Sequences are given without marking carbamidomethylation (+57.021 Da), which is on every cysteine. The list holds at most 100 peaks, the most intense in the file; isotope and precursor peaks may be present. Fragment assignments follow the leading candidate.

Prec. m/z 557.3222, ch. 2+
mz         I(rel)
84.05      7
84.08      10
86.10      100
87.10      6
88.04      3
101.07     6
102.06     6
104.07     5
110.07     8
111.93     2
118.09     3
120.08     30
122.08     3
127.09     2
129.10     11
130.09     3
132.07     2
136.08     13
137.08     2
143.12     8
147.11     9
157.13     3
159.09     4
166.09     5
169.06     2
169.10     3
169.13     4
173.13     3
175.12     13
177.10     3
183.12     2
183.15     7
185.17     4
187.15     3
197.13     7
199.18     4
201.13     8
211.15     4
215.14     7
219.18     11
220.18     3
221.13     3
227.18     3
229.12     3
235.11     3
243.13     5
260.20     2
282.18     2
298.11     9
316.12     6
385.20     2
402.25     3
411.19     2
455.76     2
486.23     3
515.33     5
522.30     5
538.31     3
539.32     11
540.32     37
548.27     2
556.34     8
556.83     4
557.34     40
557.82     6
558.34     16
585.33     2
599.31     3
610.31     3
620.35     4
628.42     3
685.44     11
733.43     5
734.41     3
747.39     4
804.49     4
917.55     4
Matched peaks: 86.10 imm(L/I); 175.12 y1+; 685.44 y7+; 298.11 b3-H2O+; 84.05 imm(E-H2O); 87.10 imm(L/I) 13C; 102.06 imm(E); 316.12 b3+; 515.33 y5+; 402.25 y4+; 486.23 b5+; 599.31 b6+; 628.42 y6+; 411.19 b4-H2O+
Best candidate: [+27.9949]-GETLGIIGLGR, 70%

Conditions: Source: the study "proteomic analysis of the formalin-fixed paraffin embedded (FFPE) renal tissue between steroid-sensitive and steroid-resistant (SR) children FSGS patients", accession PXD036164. The sample is from Homo sapiens. The sample: material: kidney biopsy, formalin-fixed paraffin-embedded; clinical group: focal segmental glomerulosclerosis (children). Digest: trypsin. Measured on Q Exactive HF (HCD).